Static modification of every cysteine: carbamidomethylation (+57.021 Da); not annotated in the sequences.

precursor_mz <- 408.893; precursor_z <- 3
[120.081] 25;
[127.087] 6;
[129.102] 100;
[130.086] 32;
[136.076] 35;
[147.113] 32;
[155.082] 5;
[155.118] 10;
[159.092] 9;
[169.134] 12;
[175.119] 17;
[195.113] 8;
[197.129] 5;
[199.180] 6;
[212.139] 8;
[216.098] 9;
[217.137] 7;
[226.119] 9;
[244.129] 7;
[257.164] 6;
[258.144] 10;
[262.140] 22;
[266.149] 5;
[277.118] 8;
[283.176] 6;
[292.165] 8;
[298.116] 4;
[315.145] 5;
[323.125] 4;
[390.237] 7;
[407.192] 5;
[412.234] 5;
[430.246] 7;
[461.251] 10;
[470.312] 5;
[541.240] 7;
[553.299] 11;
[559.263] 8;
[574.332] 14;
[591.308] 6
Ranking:
1. (+26.02)-AGKFEIYKDK: good, 85%
2. something else: speculative, 15%
Matched intensity: 64% | Bond coverage: 7 of 9 | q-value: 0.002 | Stretches of unproven order: A1-G2, E5-I6
Peak labels: 147.113 y1+; 262.140 y2+; 390.237 y3+; 553.299 y4+; 155.082 b2+; 283.176 b3+; 430.246 b4+; 129.102 y1-H2O+; 130.086 y1-NH3+; 244.129 y2-H2O+; 266.149 b3-NH3+; 412.234 b4-H2O+; 127.087 a2+; 277.118 int(FE); 292.165 int(YK); 407.192 int(YKD); 120.081 F immonium; 136.076 Y immonium

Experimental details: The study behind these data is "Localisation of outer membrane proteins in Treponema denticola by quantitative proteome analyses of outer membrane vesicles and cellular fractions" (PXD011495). The material is from Treponema denticola ATCC 35405. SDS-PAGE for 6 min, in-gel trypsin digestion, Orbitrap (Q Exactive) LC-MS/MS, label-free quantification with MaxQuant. Recorded for this sample: strain: ATCC 35405. Peptides were produced with trypsin as the protease. What were the spectra measured on? Q Exactive.